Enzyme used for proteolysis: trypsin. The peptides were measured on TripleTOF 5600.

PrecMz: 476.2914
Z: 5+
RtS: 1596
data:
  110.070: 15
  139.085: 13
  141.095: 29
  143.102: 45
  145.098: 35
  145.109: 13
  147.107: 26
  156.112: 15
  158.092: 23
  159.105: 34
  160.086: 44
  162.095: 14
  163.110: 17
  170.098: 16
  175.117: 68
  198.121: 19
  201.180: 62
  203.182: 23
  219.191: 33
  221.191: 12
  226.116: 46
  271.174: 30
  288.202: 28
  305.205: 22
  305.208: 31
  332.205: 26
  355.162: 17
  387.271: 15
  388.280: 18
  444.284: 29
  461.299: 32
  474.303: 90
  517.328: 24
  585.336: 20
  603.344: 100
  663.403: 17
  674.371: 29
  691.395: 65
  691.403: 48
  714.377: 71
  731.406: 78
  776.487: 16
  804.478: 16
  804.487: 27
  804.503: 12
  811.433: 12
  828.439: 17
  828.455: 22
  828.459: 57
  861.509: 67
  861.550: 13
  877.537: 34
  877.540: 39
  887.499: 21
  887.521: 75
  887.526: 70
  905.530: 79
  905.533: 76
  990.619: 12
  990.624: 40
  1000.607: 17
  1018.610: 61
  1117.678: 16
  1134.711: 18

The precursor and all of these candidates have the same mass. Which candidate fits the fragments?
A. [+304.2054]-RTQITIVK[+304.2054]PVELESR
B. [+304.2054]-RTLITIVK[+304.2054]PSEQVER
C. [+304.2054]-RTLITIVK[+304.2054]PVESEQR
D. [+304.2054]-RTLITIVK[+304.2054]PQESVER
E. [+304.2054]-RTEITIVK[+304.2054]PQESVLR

Best fit: E
b and y ions with a match: 1 for A, 1 for B, 1 for C, 1 for D and 13 for E.

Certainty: high
Fragment annotation: y1+ = 175.117; y2+ = 288.202; y3+ = 387.271; y4+ = 474.303; y5+ = 603.344; y6+ = 731.406; y7+ = 828.459; b3+ = 691.403; b4+ = 804.487; b5+ = 905.533; b6+ = 1018.610; b7+ = 1117.678; b8+++ = 517.328; y1-NH3+ = 158.092; y2-NH3+ = 271.174; y5-H2O+ = 585.336; y6-NH3+ = 714.377; y7-NH3+ = 811.433; b3-NH3+ = 674.371; b5-H2O+ = 887.526; b6-H2O+ = 1000.607; a3+ = 663.403; a4+ = 776.487; a5+ = 877.537; a6+ = 990.624; internal PQ-CO = 198.121; internal PQ = 226.116; internal PQE = 355.162